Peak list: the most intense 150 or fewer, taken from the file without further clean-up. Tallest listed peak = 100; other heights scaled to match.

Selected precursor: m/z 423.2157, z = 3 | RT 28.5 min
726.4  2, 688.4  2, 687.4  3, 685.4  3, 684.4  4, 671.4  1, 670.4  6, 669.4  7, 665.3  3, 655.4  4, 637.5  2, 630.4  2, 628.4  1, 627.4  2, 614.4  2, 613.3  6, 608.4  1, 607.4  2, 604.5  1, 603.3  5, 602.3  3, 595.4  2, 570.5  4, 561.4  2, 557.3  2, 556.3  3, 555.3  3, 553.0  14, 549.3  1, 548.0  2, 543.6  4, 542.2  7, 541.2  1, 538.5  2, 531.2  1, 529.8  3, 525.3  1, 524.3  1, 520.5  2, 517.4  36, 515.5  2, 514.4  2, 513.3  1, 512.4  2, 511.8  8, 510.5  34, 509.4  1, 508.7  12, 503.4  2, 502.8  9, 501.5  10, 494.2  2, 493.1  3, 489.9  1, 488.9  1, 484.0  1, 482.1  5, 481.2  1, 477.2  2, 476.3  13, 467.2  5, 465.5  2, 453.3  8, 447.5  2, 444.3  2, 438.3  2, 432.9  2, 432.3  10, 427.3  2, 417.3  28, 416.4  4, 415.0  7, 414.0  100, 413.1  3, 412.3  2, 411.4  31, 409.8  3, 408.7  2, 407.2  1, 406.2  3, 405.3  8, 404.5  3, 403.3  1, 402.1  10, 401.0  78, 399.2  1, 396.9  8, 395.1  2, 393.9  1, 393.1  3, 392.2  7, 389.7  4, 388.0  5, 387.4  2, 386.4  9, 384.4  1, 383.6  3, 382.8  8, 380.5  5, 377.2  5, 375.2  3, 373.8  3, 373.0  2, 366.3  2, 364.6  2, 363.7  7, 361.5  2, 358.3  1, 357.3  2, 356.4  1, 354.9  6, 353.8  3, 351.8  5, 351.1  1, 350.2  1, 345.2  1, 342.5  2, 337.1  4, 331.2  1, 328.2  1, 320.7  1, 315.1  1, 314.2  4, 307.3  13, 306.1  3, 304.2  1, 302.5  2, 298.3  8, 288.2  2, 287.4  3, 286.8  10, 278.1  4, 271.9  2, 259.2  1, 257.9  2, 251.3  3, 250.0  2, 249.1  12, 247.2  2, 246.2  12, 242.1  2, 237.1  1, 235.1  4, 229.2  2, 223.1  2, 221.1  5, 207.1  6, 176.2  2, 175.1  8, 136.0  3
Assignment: [Gln->pyro-Glu]-QHGVHIHTEAR
Match confidence: near certain
Could also be: -
Modifications: cyclisation to pyroglutamate on the N-terminus | Molecular formula: C54H82N20O16 | Precursor mass error: +2.8 ppm | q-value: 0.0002 | Observed mass: 1266.625 Da | Order not fixed by the main ion series: none
Peak annotations: y1+ (175.1); y2+ (246.2); b2+ (249.1); a3+ (278.1); b3+ (306.1); y5++ (307.3); y3+ (375.2); y10+++ (386.4); b4+ (405.3); b4+ 13C (406.2); parent-H2O+++ (417.3); y7++ (432.3); y4+ (476.3); y4+ 13C (477.2); y9-H2O++ (501.5); b9-H2O++ (502.8); y9++ (510.5); b5+ (542.2); y5+ (613.3); y5+ 13C (614.4); b6+ (655.4)

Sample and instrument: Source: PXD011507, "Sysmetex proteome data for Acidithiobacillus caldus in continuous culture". The biological source of the sample is Acidithiobacillus caldus. Sample details: strain: DSM 8584; genome: GCF_000175575.2; setting: axenic continuous culture, 38 °C; medium: Mackintosh basal salt medium with 5 mM potassium tetrathionate, pH 2.0. Proteins were proteolysed with trypsin. Instrument and fragmentation method: LTQ Orbitrap Elite, CID. Fragments were measured at unit resolution, so match them within 0.5 m/z.